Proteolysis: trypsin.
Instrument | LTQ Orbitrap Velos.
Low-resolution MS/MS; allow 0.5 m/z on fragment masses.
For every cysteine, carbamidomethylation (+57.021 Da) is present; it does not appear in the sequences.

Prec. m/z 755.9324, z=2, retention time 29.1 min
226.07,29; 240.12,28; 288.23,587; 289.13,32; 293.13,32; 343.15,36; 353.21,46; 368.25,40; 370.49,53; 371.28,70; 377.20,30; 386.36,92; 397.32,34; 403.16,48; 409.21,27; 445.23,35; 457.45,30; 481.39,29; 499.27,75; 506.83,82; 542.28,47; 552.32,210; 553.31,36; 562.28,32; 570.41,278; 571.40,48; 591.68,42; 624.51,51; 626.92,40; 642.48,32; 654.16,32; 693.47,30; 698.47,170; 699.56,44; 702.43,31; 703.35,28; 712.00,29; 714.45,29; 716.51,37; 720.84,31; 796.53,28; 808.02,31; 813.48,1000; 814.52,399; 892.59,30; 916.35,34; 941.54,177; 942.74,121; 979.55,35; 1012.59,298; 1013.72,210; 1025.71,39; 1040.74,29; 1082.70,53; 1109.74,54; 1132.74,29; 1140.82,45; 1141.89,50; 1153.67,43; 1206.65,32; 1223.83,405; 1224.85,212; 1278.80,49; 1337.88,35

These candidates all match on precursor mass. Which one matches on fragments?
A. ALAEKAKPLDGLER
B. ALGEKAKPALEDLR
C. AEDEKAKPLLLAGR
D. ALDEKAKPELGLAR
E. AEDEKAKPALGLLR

It is B, ALGEKAKPALEDLR. Counting the matched b and y ions gives 3 for A, 15 for B, 5 for C, 3 for D and 8 for E.

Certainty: 99%
Fragment annotation:
288.23 → y(2)
343.15 → a(4)
353.21 → b(4)-H2O
371.28 → b(4)
386.36 → y(3)-NH3
403.16 → y(3)
481.39 → b(5)-H2O
499.27 → b(5)
506.83 → y(9)(2+)
542.28 → a(6)
552.32 → b(6)-H2O
570.41 → b(6)
571.40 → b(6) M+1
698.47 → b(7)
699.56 → b(7) M+1
716.51 → y(6)
796.53 → y(7)-NH3
813.48 → y(7)
814.52 → y(7) M+1
941.54 → y(8)
942.74 → y(8) M+1
979.55 → b(10)
1012.59 → y(9)
1013.72 → y(9) M+1
1140.82 → y(10)
1206.65 → b(12)-NH3
1223.83 → b(12)
1224.85 → b(12) M+1